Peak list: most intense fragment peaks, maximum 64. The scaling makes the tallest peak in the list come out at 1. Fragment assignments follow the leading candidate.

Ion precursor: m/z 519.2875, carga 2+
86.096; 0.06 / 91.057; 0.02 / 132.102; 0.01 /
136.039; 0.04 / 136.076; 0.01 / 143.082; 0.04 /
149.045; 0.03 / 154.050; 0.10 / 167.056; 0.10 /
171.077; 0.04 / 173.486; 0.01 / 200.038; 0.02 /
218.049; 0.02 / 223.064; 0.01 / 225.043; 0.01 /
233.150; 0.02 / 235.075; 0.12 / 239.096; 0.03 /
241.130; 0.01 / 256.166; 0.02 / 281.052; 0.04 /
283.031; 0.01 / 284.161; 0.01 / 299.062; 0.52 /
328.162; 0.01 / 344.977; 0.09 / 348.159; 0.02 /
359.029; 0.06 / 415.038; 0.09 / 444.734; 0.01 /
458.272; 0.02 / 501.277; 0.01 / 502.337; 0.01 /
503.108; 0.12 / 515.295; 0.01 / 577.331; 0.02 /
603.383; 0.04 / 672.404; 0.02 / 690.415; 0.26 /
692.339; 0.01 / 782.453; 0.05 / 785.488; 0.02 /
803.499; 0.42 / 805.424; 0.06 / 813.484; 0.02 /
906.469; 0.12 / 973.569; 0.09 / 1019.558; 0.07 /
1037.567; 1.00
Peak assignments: 132.102 y1, 233.150 y2, 502.337 y4, 603.383 y5, 690.415 y6, 803.499 y7, 235.075 b2, 348.159 b3, 692.339 b6, 805.424 b7, 906.469 b8, 672.404 y6-H2O, 785.488 y7-H2O, 171.077 b2-CH4SO, 284.161 b3-CH4SO, 444.734 b8-H2O++, 1037.567 p, 458.272 internal LSTR, 86.096 L/I immonium
Potential peptides:
#1 SM[+15.9949]LSTRLTL (prob. 99%)
Modified residues: oxidation on M2; Theoretical neutral mass: 1036.5587 Da; Precursor mass error: +1.7 ppm; Intensity explained: 57%; Bonds covered: 7 of 8; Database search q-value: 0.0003; Protein match: Mitochondrial potassium channel ATP-binding subunit (ABCB8, Q9NUT2); Location: 288-296; Taxon: Homo sapiens; Precursor neutral mass: 1036.560 Da; Order not fixed by the main ion series: S1-M2

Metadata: Organism(s): Homo sapiens. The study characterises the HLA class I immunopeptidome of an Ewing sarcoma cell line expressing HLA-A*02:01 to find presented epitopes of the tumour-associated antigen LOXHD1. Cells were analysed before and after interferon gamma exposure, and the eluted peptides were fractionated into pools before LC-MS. Sample details: run type: fraction series; strain: SK-N-MC expressing HLA-A*02:01; material: cells; health: Ewing sarcoma; treatment: untreated; extract: HLA class I peptides (bb7.2 immunoprecipitation); fraction: 6. Enzyme field: none; sample not digested. Spectra from Orbitrap Fusion.